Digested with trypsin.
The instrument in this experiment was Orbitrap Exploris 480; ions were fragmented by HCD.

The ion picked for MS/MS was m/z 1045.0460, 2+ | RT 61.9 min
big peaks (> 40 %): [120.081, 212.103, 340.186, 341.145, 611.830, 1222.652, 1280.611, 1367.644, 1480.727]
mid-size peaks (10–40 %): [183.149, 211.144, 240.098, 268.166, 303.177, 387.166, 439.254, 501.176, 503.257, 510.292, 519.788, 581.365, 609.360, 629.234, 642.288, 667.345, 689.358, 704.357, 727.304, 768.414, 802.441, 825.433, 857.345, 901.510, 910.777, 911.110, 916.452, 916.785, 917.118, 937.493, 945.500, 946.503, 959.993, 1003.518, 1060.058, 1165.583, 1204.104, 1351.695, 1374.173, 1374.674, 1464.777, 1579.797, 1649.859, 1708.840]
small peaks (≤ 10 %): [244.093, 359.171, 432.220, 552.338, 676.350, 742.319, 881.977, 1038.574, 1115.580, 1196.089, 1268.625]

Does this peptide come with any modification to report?
Yes. The peptide carries the following: deamidation on N9.

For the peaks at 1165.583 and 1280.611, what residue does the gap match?
That is a gap of 115.028, so it matches asparagine (N) with deamidation (residue mass 115.027).

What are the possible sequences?
GLPLEVISN(deam)GYQISLEEAR
Estimated confidence: 99%

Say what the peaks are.
1367.64 y(12) | 1480.73 y(13) | 340.19 int PLE | 1280.61 y(11) | 439.25 int PLEV | 1165.58 y(10) | 1579.80 y(14) | 609.36 b(6) | 704.36 y(6) | 510.29 b(5) | 1708.84 y(15) | 581.37 a(6) | 959.99 y(17) 2+ | 945.50 y(8) | 268.17 b(3) | 552.34 int PLEVI

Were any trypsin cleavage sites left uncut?
No missed sites.

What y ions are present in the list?
y6, y8, y10, y11, y12, y13, y14, y15 and y17.

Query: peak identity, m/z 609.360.
m/z: 609.360 | Ion: b(6) | Description: the first 6 residues (GLPLEV), charge 1+

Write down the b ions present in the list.
b3, b5 and b6.